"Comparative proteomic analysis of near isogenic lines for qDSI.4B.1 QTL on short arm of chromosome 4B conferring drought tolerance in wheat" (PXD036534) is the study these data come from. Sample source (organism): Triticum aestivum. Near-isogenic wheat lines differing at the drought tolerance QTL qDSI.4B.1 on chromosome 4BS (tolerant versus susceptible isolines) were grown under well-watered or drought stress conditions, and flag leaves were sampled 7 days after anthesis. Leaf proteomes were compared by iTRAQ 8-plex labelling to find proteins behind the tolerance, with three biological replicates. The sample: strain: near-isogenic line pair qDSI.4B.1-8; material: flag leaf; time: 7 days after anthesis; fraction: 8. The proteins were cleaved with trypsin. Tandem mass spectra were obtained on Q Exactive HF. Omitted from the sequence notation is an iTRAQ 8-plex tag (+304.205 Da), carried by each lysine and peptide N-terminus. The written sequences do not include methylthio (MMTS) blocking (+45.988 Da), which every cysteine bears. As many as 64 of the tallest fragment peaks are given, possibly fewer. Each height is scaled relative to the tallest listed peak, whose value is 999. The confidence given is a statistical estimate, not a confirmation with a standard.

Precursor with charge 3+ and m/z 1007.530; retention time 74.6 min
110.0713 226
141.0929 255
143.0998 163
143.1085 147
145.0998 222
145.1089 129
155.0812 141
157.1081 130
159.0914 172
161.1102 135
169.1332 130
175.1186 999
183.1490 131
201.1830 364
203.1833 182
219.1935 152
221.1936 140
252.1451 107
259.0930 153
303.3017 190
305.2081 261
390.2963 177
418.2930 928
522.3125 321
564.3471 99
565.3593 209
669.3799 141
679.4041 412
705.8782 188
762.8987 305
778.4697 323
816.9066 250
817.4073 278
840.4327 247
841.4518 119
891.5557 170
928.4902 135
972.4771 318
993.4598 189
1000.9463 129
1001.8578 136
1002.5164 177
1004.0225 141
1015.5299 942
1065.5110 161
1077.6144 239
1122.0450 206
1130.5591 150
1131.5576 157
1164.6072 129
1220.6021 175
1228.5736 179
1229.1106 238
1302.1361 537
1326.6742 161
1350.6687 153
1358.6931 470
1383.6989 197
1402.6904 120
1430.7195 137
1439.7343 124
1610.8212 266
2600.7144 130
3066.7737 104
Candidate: IFNVLGEPVDNLGPVDSSATFPIHR plus a sodium ion in place of a proton (+21.982 Da), site not determined - 0.90
Interpreted peaks:
110.0713 226 imm. H
141.0929 255 ?
143.0998 163 ?
143.1085 147 ?
145.0998 222 ?
145.1089 129 ?
155.0812 141 internal GP
157.1081 130 y1-H2O
159.0914 172 ?
161.1102 135 ?
169.1332 130 ?
175.1186 999 y1
183.1490 131 ?
201.1830 364 ?
203.1833 182 ?
219.1935 152 ?
221.1936 140 ?
252.1451 107 ?
259.0930 153 ?
303.3017 190 ?
305.2081 261 whole tag
390.2963 177 a1
418.2930 928 b1
522.3125 321 y4
564.3471 99 ?
565.3593 209 b2
669.3799 141 y5
679.4041 412 b3
705.8782 188 ?
762.8987 305 ?
778.4697 323 b4
816.9066 250 ?
817.4073 278 ?
840.4327 247 ?
841.4518 119 y7
891.5557 170 b5
928.4902 135 y8
972.4771 318 y18 2+
993.4598 189 ?
1000.9463 129 ?
1001.8578 136 precursor-NH3 3+
1002.5164 177 ?
1004.0225 141 ?
1015.5299 942 y9
1065.5110 161 y20 2+
1077.6144 239 b7
1122.0450 206 y21 2+
1130.5591 150 y10
1131.5576 157 y10 13C
1164.6072 129 ?
1220.6021 175 ?
1228.5736 179 ?
1229.1106 238 ?
1302.1361 537 y24 2+
1326.6742 161 y12
1350.6687 153 ?
1358.6931 470 ?
1383.6989 197 y13
1402.6904 120 ?
1430.7195 137 ?
1439.7343 124 ?
1610.8212 266 y15
2600.7144 130 ?
3066.7737 104 ?